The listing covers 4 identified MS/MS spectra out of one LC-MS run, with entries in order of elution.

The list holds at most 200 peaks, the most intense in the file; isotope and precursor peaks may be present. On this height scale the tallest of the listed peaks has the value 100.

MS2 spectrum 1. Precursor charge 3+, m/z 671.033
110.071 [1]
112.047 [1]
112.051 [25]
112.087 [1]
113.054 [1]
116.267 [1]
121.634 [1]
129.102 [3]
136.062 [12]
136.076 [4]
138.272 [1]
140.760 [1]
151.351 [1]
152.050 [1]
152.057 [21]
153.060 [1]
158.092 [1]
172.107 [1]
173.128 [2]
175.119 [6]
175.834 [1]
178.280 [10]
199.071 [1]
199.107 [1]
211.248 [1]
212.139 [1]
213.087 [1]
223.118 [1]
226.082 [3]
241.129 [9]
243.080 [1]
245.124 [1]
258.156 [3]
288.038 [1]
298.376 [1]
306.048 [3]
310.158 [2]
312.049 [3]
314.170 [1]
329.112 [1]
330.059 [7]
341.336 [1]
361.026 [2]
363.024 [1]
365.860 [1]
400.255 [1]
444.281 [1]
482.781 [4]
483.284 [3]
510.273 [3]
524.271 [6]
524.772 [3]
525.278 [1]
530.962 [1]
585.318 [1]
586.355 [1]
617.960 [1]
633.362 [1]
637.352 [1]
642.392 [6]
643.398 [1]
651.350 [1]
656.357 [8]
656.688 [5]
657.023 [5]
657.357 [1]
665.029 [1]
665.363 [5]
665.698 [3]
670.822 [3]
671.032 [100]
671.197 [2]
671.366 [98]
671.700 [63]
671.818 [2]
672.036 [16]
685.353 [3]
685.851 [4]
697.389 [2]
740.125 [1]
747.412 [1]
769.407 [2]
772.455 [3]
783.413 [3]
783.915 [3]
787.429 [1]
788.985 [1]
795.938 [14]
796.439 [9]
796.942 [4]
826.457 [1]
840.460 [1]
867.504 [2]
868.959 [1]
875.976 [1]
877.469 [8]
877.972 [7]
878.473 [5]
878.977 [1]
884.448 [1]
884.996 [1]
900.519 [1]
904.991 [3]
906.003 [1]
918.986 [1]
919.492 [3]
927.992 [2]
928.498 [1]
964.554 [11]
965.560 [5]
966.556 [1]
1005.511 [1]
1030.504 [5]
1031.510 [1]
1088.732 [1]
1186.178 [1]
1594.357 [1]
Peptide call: TRYPTQSGRPPQPVLASR
Conf.: 99%
Alternative assignments: none
PTMs: none; Cleavages seen: 9 of 17; Source protein: ATP-dependent RNA helicase DDX24 (Ddx24, Q9ESV0); Position in protein: 807-824
What each peak is:
112.087,R-NH3 immonium
136.076,Y immonium
158.092,y1-NH3
175.119,y1
241.129,b2-NH3
245.124,y2-NH3
258.156,b2
482.781,y9++
483.284,y9++ isotope
524.271,b9++
524.772,b9++ isotope
525.278,b9++ 2nd isotope
530.962,y15+++
585.318,y16+++
637.352,y17+++
642.392,y6
643.398,y6 isotope
665.029,precursor-H2O+++
665.363,precursor-NH3+++
665.698,precursor-NH3+++ isotope
671.032,precursor+++
671.366,precursor+++ isotope
671.700,precursor+++ 2nd isotope
672.036,precursor+++ 3rd isotope
685.353,b12++
685.851,b12++ isotope
747.412,y14++
783.413,b14++
783.915,b14++ isotope
787.429,y15-NH3++
795.938,y15++
796.439,y15++ isotope
796.942,y15++ 2nd isotope
867.504,y8
868.959,y16-NH3++
877.469,y16++
877.972,y16++ isotope
878.473,y16++ 2nd isotope
878.977,y16++ 3rd isotope
918.986,b17++
919.492,b17++ isotope
964.554,y9
965.560,y9 isotope
966.556,y9 2nd isotope
1030.504,b9-NH3
1031.510,b9-NH3 isotope

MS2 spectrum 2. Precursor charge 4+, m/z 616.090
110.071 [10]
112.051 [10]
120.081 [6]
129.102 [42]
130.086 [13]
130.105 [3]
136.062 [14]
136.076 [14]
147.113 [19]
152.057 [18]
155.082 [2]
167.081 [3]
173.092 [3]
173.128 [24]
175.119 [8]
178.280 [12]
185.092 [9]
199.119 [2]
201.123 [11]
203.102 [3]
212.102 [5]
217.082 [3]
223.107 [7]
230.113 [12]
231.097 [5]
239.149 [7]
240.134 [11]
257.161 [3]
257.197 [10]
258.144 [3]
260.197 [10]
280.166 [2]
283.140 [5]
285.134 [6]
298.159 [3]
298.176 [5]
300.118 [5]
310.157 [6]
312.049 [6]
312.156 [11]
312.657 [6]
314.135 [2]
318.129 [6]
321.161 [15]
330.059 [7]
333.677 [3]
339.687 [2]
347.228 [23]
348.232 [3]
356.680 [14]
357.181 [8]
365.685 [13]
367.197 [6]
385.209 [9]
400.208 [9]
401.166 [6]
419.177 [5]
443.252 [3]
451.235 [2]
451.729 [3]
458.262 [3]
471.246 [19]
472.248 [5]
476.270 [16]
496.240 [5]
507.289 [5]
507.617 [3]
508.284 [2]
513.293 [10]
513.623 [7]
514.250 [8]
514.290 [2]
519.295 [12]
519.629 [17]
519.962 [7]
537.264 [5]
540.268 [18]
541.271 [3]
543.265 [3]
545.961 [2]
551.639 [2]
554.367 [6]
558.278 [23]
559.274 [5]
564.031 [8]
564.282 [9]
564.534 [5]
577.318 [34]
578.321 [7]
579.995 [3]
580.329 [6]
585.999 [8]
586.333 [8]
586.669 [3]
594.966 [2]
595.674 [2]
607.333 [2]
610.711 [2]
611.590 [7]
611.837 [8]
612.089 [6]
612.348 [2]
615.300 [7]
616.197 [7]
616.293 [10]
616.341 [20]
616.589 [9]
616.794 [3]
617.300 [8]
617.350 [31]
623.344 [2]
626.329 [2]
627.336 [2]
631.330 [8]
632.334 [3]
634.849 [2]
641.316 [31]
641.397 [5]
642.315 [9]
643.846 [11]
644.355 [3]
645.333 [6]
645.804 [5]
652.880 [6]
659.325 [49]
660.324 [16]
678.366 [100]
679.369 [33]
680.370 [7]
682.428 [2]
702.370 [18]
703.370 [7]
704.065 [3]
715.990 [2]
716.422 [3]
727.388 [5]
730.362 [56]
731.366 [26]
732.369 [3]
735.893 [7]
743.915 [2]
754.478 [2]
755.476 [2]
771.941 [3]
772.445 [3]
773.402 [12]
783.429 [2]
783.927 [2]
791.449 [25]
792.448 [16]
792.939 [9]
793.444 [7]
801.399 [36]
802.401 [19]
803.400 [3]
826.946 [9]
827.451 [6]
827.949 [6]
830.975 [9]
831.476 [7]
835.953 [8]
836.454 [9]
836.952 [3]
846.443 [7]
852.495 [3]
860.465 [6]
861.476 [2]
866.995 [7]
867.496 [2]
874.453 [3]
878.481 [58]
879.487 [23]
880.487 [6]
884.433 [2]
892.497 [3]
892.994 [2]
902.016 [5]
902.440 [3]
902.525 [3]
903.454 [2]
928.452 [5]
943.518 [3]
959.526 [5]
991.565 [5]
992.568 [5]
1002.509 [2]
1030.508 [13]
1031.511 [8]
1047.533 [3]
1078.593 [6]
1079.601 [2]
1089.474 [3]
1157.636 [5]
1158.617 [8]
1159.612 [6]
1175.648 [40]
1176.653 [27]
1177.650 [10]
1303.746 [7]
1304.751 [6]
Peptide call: RWGASTAATQKKPSISITTESLK
Conf.: 99%
Alternative assignments: none
PTMs: none; Cleavages seen: 20 of 22; Source protein: Apoptotic chromatin condensation inducer in the nucleus (Acin1, Q9JIX8); Position in protein: 850-872
What each peak is:
129.102,y1-H2O
130.086,y1-NH3
130.105,y1-H2O isotope
147.113,y1
155.082,internal TA-H2O
167.081,internal PS-H2O
173.092,internal TA
173.128,internal SI-CO
185.092,internal PS
201.123,internal SI
203.102,internal TT
212.102,internal TQ-H2O
217.082,internal ES
230.113,internal TQ
231.097,internal TE
257.161,internal QK
257.197,internal KK
260.197,y2
280.166,internal PSI-H2O
298.176,internal PSI
300.118,internal TES-H2O
318.129,internal TES
321.161,b6-H2O++
339.687,y6++
347.228,y3
348.232,y3 isotope
356.680,b7-H2O++
357.181,b7-H2O++ isotope
365.685,b7++
385.209,internal PSIS
400.208,b3
419.177,internal TTES
443.252,a4
451.729,b9++
458.262,y4-H2O
471.246,b4
472.248,b4 isotope
476.270,y4
540.268,b5-H2O
541.271,b5-H2O isotope
558.278,b5
577.318,y5
578.321,y5 isotope
611.590,precursor-H2O++++
611.837,precursor-NH3++++
612.089,precursor-NH3++++ isotope
631.330,a6
632.334,a6 isotope
634.849,b12-H2O++
641.316,b6-H2O
642.315,b6-H2O isotope
643.846,b12++
659.325,b6
660.324,b6 isotope
678.366,y6
679.369,y6 isotope
680.370,y6 2nd isotope
702.370,a7
703.370,a7 isotope
716.422,y13++
730.362,b7
731.366,b7 isotope
732.369,b7 2nd isotope
735.893,b14++
771.941,y14-NH3++
772.445,y14-NH3++ isotope
773.402,a8
783.429,b15-H2O++
783.927,b15-H2O++ isotope
791.449,y7
792.448,y7 isotope
793.444,y7 2nd isotope
801.399,b8
802.401,b8 isotope
803.400,b8 2nd isotope
826.946,b16-H2O++
827.451,b16-H2O++ isotope
827.949,b16-H2O++ 2nd isotope
830.975,y15++
831.476,y15++ isotope
835.953,b16++
836.454,b16++ isotope
836.952,b16++ 2nd isotope
860.465,y8-H2O
861.476,y8-H2O isotope
874.453,a9
878.481,y8
879.487,y8 isotope
880.487,y8 2nd isotope
884.433,b9-H2O
892.497,b17++
892.994,b17++ isotope
902.016,y17++
902.440,b9
902.525,y17++ isotope
991.565,y9
992.568,y9 isotope
1002.509,a10
1030.508,b10
1031.511,b10 isotope
1078.593,y10
1079.601,y10 isotope
1157.636,y11-H2O
1175.648,y11
1176.653,y11 isotope
1177.650,y11 2nd isotope
1303.746,y12
1304.751,y12 isotope

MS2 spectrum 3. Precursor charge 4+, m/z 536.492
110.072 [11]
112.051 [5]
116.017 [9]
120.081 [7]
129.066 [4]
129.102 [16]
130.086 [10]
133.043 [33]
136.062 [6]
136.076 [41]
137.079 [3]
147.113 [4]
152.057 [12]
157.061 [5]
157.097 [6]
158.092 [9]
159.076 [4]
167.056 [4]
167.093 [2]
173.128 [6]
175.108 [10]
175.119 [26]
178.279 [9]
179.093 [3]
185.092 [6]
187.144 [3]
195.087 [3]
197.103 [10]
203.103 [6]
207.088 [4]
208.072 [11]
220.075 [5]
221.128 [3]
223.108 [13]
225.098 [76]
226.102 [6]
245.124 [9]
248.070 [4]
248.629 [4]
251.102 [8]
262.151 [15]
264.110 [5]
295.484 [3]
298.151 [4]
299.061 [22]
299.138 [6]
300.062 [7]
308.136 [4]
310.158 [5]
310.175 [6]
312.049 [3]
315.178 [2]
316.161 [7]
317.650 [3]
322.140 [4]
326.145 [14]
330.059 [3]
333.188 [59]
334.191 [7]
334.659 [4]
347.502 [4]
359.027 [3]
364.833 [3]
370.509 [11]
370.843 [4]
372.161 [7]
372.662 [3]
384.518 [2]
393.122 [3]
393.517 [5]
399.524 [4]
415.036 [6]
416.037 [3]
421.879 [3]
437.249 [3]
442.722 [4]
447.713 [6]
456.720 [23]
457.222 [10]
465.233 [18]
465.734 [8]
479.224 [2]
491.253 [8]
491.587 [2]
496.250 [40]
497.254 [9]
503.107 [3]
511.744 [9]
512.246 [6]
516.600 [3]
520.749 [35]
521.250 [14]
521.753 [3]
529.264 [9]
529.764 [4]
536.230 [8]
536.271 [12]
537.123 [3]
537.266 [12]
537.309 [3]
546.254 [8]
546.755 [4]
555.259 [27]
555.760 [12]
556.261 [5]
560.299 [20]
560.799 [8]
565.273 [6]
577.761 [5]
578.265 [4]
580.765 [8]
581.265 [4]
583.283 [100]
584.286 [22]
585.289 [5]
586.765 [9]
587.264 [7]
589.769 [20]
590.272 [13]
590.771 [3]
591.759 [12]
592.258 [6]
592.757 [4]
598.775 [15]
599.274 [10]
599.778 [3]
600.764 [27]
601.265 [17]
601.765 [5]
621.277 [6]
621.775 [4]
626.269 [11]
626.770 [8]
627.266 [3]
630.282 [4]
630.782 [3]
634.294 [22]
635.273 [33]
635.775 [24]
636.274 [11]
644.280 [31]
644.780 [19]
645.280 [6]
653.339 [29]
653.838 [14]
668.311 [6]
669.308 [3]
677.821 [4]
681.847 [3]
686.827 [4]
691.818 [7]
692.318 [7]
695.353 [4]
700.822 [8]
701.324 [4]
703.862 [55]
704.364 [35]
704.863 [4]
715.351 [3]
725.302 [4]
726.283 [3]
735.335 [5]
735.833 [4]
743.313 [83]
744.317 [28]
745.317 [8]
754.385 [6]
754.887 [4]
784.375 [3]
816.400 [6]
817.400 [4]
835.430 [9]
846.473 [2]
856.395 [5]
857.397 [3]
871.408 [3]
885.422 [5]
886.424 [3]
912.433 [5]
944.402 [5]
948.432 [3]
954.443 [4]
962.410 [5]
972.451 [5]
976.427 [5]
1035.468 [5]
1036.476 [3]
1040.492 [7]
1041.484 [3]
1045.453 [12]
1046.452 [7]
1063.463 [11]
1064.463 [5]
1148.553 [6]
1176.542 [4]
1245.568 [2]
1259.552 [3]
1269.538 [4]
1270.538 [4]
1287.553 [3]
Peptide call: SHTGERPFQC[Carbamidomethyl]SLC[Carbamidomethyl]SYASR
Conf.: 99%
Alternative assignments: none
PTMs: carbamidomethylation on C10 and carbamidomethylation on C13; Cleavages seen: 13 of 17; Source protein: Transcriptional repressor CTCF (Ctcf, Q61164); Position in protein: 372-389
What each peak is:
110.072,H immonium
120.081,F immonium
133.043,C(cam) immonium
136.076,Y immonium
137.079,Y immonium isotope
158.092,y1-NH3
159.076,internal TG
175.119,y1
197.103,a2
207.088,b2-H2O
220.075,internal C[Carbamidomethyl]S-CO
223.108,internal SY-CO
225.098,b2
226.102,b2 isotope
245.124,y2-NH3
248.070,internal C[Carbamidomethyl]S
248.629,y4++
251.102,internal SY
262.151,y2
298.151,a3
308.136,b3-H2O
315.178,y3-H2O
316.161,y3-NH3
322.140,internal SYA
326.145,b3
333.188,y3
334.191,y3 isotope
334.659,b6++
347.502,b9+++
372.161,y6++
372.662,y6++ isotope
447.713,b8-H2O++
456.720,b8++
457.222,b8++ isotope
479.224,y4-NH3
496.250,y4
497.254,y4 isotope
511.744,b9-H2O++
512.246,b9-H2O++ isotope
520.749,b9++
521.250,b9++ isotope
521.753,b9++ 2nd isotope
565.273,y5-H2O
583.283,y5
584.286,y5 isotope
585.289,y5 2nd isotope
591.759,b10-H2O++
592.258,b10-H2O++ isotope
592.757,b10-H2O++ 2nd isotope
600.764,b10++
601.265,b10++ isotope
601.765,b10++ 2nd isotope
635.273,b11-H2O++
635.775,b11-H2O++ isotope
636.274,b11-H2O++ 2nd isotope
644.280,b11++
644.780,b11++ isotope
645.280,b11++ 2nd isotope
668.311,b6
669.308,b6 isotope
691.818,b12-H2O++
692.318,b12-H2O++ isotope
700.822,b12++
701.324,b12++ isotope
725.302,y6-H2O
726.283,y6-NH3
743.313,y6
744.317,y6 isotope
745.317,y6 2nd isotope
856.395,y7
857.397,y7 isotope
912.433,b8
1040.492,b9
1259.552,a11
1269.538,b11-H2O
1270.538,b11-H2O isotope
1287.553,b11

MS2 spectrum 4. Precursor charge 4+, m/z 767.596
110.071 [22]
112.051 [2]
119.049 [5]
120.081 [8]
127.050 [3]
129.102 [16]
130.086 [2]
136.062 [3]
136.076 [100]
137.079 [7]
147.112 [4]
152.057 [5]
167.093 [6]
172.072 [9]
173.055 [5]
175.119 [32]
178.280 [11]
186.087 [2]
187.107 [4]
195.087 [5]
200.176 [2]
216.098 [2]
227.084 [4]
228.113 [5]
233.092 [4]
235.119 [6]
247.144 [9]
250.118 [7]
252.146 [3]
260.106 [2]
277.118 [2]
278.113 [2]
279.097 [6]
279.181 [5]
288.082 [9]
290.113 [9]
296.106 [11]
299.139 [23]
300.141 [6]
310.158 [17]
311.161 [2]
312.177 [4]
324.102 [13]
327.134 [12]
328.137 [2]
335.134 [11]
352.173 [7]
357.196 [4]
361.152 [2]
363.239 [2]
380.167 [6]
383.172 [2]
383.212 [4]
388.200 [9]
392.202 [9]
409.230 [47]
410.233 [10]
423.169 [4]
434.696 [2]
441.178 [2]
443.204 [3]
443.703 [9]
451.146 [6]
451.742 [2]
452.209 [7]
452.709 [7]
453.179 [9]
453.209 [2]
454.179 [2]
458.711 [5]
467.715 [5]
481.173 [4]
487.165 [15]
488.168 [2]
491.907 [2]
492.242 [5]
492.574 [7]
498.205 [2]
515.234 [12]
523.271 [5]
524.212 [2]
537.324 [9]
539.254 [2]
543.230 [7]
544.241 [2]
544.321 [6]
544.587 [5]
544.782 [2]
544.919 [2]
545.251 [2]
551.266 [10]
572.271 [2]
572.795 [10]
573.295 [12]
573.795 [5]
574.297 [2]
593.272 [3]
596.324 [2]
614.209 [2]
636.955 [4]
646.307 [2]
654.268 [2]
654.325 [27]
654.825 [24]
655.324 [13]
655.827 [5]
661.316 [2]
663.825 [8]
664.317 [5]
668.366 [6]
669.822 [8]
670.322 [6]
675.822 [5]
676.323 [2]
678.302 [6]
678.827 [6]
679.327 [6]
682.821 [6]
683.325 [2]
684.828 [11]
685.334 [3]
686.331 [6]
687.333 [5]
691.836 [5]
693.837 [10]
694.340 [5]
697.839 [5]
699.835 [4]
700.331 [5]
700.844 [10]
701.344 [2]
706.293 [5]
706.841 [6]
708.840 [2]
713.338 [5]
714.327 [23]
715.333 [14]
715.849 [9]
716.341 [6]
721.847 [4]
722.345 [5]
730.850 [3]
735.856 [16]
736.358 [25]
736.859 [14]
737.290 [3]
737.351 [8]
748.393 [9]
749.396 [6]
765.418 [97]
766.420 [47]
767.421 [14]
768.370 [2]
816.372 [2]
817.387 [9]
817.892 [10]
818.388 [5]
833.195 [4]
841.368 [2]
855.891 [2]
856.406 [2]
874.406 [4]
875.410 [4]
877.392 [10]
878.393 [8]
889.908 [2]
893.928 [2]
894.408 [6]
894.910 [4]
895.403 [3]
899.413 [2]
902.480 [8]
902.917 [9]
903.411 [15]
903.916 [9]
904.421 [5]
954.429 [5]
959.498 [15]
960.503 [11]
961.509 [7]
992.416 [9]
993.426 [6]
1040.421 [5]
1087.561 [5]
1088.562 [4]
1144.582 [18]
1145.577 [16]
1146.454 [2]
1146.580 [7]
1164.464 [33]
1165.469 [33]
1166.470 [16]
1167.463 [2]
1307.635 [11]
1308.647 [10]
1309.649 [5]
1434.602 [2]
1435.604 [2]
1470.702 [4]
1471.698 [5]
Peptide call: KVC[Carbamidomethyl]YYYDGDVGNYYYGQGHPMKPHR
Conf.: 99%
Alternative assignments: none
PTMs: carbamidomethylation on C3; Cleavages seen: 21 of 24; Source protein: Histone deacetylase 1 (Hdac1, O09106); Position in protein: 10-34
What each peak is:
110.071,H immonium
136.076,Y immonium
137.079,Y immonium isotope
167.093,internal GH-CO
172.072,internal GN
173.055,internal DG
175.119,y1
186.087,internal GQ
195.087,internal GH
200.176,a2
235.119,internal HP
250.118,internal NY-CO
260.106,internal VC[Carbamidomethyl]
278.113,internal NY
279.097,internal YD
288.082,internal DGD
296.106,internal C[Carbamidomethyl]Y-CO
299.139,internal YY-CO
300.141,internal YY-CO isotope
312.177,y2
324.102,internal C[Carbamidomethyl]Y
327.134,internal YY
328.137,internal YY isotope
335.134,internal GNY
357.196,internal PMK
380.167,internal GQGH
383.212,y6++
388.200,b3
392.202,y3-NH3
409.230,y3
410.233,y3 isotope
423.169,internal VC[Carbamidomethyl]Y
441.178,internal NYY
451.146,internal YDGD
451.742,y7++
487.165,internal C[Carbamidomethyl]YY
488.168,internal C[Carbamidomethyl]YY isotope
523.271,a4
537.324,y4
551.266,b4
572.795,y10++
573.295,y10++ isotope
573.795,y10++ 2nd isotope
574.297,y10++ 3rd isotope
654.325,y11++
654.825,y11++ isotope
655.324,y11++ 2nd isotope
655.827,y11++ 3rd isotope
668.366,y5
686.331,a5
687.333,a5 isotope
714.327,b5
715.333,b5 isotope
716.341,b5 2nd isotope
735.856,y12++
736.358,y12++ isotope
736.859,y12++ 2nd isotope
748.393,y6-NH3
749.396,y6-NH3 isotope
765.418,y6
766.420,y6 isotope
767.421,y6 2nd isotope
817.387,y13++
817.892,y13++ isotope
818.388,y13++ 2nd isotope
874.406,y14++
877.392,b6
878.393,b6 isotope
894.408,y15-NH3++
894.910,y15-NH3++ isotope
895.403,y15-NH3++ 2nd isotope
902.480,y7
902.917,y15++
903.411,y15++ isotope
903.916,y15++ 2nd isotope
904.421,y15++ 3rd isotope
959.498,y8
960.503,y8 isotope
961.509,y8 2nd isotope
992.416,b7
993.426,b7 isotope
1087.561,y9
1088.562,y9 isotope
1144.582,y10
1145.577,y10 isotope
1146.454,b9-H2O
1146.580,y10 2nd isotope
1164.464,b9
1165.469,b9 isotope
1166.470,b9 2nd isotope
1167.463,b9 3rd isotope
1307.635,y11
1308.647,y11 isotope
1309.649,y11 2nd isotope
1434.602,b12
1435.604,b12 isotope
1470.702,y12
1471.698,y12 isotope

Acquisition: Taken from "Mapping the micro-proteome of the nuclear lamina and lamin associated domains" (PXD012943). Taxonomy: Mus musculus. The proteins had been digested by trypsin. Measured on LTQ Orbitrap (HCD).